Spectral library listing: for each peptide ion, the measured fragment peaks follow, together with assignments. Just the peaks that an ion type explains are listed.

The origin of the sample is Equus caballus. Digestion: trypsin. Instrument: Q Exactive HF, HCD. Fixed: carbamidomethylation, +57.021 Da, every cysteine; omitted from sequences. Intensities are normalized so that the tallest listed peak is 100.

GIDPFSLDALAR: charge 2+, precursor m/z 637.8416
143.118 58 a2
171.113 26 b2
175.119 8 y1
185.092 11 internal DP-CO
201.122 4 internal SL
213.087 12 internal DP
217.134 32 internal PF-CO
229.117 3 internal ID
245.129 17 internal PF
246.157 5 y2
268.130 2 b3-H2O
286.139 14 b3
314.151 3 internal PFS-H2O
332.160 10 internal PFS
359.238 4 y3
360.156 7 internal DPF
383.192 3 b4
430.277 21 y4
447.187 4 internal DPFS
486.270 8 y9-H2O 2+
495.274 55 y9 2+
530.260 2 b5
545.304 31 y5
552.787 5 y10 2+
560.271 3 internal PFSLD
628.839 4 parent-H2O 2+
658.390 27 y6
745.420 100 y7
892.487 48 y8
989.542 75 y9
1104.567 25 y10
Reliability: 99%